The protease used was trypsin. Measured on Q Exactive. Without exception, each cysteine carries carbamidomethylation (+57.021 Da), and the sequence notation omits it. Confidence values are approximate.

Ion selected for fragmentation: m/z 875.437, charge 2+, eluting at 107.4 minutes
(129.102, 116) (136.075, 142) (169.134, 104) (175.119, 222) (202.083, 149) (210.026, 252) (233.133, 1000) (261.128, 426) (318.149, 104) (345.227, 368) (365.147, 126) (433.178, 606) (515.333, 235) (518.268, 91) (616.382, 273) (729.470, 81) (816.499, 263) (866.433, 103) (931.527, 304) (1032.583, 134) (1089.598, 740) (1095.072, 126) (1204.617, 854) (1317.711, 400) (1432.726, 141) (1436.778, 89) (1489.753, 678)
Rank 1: M(ox)IGDLDGTDSLTGIAVR
Estimated confidence: 99%
Monoisotopic mass: 1748.8615 Da
Explained intensity: 85%
Backbone bonds with an ion: 13 of 16
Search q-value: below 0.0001
Observed mass: 1748.859 Da
Order not fixed by the main ion series: M1-I2, G13-I14, A15-V16
Fragment assignments:
(129.102, 116)(unassigned) (136.075, 142)(unassigned) (169.134, 104)(unassigned) (175.119, 222)(y_1) (202.083, 149)(unassigned) (210.026, 252)(unassigned) (233.133, 1000)(a_2) (261.128, 426)(b_2) (318.149, 104)(b_3) (345.227, 368)(y_3) (365.147, 126)(unassigned) (433.178, 606)(b_4) (515.333, 235)(y_5) (518.268, 91)(unassigned) (616.382, 273)(y_6) (729.470, 81)(y_7) (816.499, 263)(y_8) (866.433, 103)(precursor-H2O^2) (931.527, 304)(y_9) (1032.583, 134)(y_10) (1089.598, 740)(y_11) (1095.072, 126)(unassigned) (1204.617, 854)(y_12) (1317.711, 400)(y_13) (1432.726, 141)(y_14) (1436.778, 89)(unassigned) (1489.753, 678)(y_15)